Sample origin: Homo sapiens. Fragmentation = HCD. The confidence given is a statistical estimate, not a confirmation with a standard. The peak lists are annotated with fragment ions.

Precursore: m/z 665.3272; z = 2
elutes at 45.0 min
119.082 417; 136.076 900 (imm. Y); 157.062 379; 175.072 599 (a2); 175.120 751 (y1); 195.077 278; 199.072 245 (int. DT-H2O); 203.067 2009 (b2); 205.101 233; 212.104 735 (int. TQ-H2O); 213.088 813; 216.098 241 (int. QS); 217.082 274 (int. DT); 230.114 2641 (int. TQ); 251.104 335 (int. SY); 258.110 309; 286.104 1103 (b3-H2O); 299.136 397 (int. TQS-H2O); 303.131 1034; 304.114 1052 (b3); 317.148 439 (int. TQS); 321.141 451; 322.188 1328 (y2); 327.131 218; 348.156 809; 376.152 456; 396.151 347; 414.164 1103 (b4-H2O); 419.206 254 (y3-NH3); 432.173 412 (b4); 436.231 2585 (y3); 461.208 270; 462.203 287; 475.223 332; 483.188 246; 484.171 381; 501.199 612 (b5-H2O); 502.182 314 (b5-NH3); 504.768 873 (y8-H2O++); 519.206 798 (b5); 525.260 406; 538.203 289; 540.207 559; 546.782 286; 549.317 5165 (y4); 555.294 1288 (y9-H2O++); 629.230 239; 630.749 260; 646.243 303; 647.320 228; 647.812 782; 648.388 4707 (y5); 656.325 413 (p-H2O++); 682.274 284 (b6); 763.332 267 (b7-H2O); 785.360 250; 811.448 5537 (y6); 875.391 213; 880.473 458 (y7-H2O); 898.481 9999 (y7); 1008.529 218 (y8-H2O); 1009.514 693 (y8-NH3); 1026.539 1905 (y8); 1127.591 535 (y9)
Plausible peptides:
1. SDTQSYVLNFR	99%
Calculated mass: 1328.6361 Da
Mass error: +2.8 ppm
Explained intensity: 82%
Protein match: Tubby-related protein 3 (TULP3, O75386)
Protein positions: 370-380
Taxon: Homo sapiens
Precursor neutral mass: 1328.640 Da
Residues whose order the peaks leave open: S1-D2